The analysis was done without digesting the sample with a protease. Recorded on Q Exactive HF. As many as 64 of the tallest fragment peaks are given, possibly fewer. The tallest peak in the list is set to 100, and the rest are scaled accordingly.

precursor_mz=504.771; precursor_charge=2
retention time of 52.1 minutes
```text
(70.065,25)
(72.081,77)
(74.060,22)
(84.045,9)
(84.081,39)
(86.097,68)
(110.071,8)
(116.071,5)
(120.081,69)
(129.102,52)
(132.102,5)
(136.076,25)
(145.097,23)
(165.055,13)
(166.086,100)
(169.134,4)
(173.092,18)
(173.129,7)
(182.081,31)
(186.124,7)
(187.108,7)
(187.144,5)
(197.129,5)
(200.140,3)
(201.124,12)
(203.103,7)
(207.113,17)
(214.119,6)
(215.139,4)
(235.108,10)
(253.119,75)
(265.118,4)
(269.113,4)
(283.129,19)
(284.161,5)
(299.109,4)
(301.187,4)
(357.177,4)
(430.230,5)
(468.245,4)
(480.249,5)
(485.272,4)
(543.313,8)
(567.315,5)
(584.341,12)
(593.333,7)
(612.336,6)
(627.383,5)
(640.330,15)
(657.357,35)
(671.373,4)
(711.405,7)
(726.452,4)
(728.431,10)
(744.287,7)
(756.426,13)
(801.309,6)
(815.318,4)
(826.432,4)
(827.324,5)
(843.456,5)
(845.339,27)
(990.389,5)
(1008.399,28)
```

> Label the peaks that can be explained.
166.086	y1 +F
253.119	y2 +S
173.092	b2 +TA
301.187	b3 +K
430.230	b4 +E
543.313	b5 +L
657.357	b6 +N
756.426	b7 +V
843.456	b8 +S
235.108	y2-H2O
284.161	b3-NH3
640.330	b6-NH3
826.432	b8-NH3
74.060	a1
145.097	a2
728.431	a7
186.124	int(NV-CO)
187.108	int(VS)
200.140	int(AK)
214.119	int(NV)
357.177	int(ELN)
485.272	int(KELN)
72.081	immonium V
84.045	immonium E-H2O
84.081	immonium K-NH3
86.097	immonium L/I
120.081	immonium F

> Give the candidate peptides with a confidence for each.
TAKELNVSF - almost certain

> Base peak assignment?
The identity of the m/z 166.086 peak is y1: the last residue (F), charge 1+.

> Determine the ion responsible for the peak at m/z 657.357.
The peak at m/z 657.357 is the ion b6, which here means the first 6 residues (TAKELN), charge 1+.